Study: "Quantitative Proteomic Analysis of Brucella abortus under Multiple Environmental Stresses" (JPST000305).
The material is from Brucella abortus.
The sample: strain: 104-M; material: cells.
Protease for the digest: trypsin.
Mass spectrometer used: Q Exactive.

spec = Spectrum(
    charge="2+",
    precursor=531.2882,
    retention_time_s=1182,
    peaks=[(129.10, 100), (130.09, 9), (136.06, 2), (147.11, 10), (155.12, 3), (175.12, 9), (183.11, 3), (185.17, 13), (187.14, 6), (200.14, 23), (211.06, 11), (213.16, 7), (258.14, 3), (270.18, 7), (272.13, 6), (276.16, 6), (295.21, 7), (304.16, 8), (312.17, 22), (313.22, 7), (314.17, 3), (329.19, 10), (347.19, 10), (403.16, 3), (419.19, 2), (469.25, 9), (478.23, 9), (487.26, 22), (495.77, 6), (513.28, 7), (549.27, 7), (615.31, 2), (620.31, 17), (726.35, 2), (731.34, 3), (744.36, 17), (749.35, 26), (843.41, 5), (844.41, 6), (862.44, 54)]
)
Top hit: AKLEAAMAEK
Certainty: very strong, 99%
Elemental formula: C45H80N12O15S
Calculated mass: 1060.5587 Da
Mass error: +3.0 ppm
Explained intensity: 63%
Cleavages seen: 9 of 9
Neutral mass: 1060.562 Da
Residues whose order the peaks leave open: none
Explained peaks: y1 = 147.11, y2 = 276.16, y3 = 347.19, y4 = 478.23, y5 = 549.27, y6 = 620.31, y7 = 749.35, y8 = 862.44, y9(2+) = 495.77, b2 = 200.14, b3 = 313.22, y1-H2O = 129.10, y2-H2O = 258.14, y7-H2O = 731.34, b2-NH3 = 183.11, b3-H2O = 295.21, int(EAA) = 272.13, int(LEA) = 314.17, int(EAAM) = 403.16